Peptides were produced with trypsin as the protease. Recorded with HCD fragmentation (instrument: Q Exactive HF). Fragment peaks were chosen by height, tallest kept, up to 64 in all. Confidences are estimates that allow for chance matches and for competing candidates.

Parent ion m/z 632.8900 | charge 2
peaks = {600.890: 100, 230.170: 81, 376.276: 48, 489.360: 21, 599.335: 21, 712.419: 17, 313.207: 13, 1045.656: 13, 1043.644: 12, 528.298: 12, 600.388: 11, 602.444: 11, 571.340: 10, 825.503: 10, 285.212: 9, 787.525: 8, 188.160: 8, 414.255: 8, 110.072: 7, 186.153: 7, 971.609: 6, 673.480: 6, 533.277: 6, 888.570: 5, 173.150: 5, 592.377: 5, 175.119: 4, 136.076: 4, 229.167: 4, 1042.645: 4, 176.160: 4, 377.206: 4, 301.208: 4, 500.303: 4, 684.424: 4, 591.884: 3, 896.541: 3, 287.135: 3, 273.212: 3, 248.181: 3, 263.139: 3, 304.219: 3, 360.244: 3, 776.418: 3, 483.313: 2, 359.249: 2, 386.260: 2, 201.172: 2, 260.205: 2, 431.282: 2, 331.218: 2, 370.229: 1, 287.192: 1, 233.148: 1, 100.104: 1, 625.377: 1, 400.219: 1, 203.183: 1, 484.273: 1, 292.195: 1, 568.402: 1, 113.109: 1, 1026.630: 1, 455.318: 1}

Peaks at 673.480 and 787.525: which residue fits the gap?
The difference is 114.045, which corresponds to asparagine (N), residue mass 114.043.

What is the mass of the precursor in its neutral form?
Using (m/z − 1.00728) × 2, the mass is 1263.765 Da.

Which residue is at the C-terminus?
Lysine, written K.

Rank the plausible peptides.
[TMT6plex]-M[Oxidation]TNALIK[TMT6plex] (confident, 99%)

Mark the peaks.
tag ion: 230.170
y1-NH3: 359.249
y1: 376.276
b1: 377.206
b2-CH4SO: 414.255
y2: 489.360
b3-CH4SO: 528.298
b4-CH4SO: 599.335
parent-CH4SO++: 600.890
y3: 602.444
y4: 673.480
b5-CH4SO: 712.419
b5: 776.418
y5: 787.525
b6-CH4SO: 825.503
y6: 888.570

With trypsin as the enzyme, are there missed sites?
The peptide contains none.

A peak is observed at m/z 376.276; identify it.
m/z 376.276 is labelled y1, which refers to the last residue (K), charge 1+.

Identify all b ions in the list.
b1 and b5.